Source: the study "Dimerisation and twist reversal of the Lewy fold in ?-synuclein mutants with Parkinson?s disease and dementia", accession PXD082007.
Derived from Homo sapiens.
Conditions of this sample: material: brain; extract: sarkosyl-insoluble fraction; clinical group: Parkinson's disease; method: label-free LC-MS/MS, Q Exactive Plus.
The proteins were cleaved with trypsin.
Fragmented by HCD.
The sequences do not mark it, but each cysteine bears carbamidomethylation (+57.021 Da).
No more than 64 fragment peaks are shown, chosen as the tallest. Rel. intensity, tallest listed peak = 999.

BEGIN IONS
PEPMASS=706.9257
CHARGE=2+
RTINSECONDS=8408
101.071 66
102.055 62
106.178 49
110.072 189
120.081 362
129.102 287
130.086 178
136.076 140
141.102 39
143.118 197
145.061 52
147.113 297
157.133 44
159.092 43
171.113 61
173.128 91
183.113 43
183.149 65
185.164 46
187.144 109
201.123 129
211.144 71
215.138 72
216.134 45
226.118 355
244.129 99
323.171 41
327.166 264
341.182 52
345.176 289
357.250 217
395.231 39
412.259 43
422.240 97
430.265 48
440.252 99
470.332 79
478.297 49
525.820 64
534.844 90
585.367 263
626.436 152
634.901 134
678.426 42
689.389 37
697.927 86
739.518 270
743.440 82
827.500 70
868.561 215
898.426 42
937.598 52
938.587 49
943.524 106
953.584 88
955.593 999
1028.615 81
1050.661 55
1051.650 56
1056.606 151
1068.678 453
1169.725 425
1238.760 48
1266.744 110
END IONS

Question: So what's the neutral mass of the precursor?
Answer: It is 1411.837 Da, since (m/z − 1.00728) × 2 gives that value.

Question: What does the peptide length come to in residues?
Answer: Number of residues: 13.

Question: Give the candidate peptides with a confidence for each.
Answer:
1. GSVTLSEIRLPLK (very high, 99%)

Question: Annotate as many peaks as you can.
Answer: 102.055 E immonium, 129.102 y1-H2O, 130.086 y1-NH3, 145.061 b2, 147.113 y1, 173.128 internal-VT-CO, 183.113 internal-VT-H2O, 183.149 internal-LP-CO, 187.144 internal-TL-CO, 201.123 internal-VT, 211.144 internal-LP, 215.138 internal-TL, 216.134 a3, 226.118 b3-H2O, 244.129 b3, 327.166 b4-H2O, 345.176 b4, 357.250 y3, 440.252 b5-H2O, 470.332 y4, 478.297 y8 2+, 534.844 y9 2+, 585.367 y10 2+, 626.436 y5, 634.901 y11 2+, 697.927 precursor-H2O 2+, 739.518 y6, 868.561 y7, 943.524 b9, 955.593 y8, 1028.615 a10, 1050.661 y9-H2O, 1051.650 y9-NH3, 1056.606 b10, 1068.678 y9, 1169.725 y10, 1266.744 b12

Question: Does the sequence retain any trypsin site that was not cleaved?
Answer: Count: 1. Location: after R9.

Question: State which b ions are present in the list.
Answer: b2, b3, b4, b9, b10 and b12.

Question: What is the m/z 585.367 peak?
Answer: m/z 585.367 corresponds to y10 2+, i.e. the last 10 residues (TLSEIRLPLK), charge 2+.

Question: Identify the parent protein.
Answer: Anillin (ANLN, Q9NQW6), residues 802 to 814.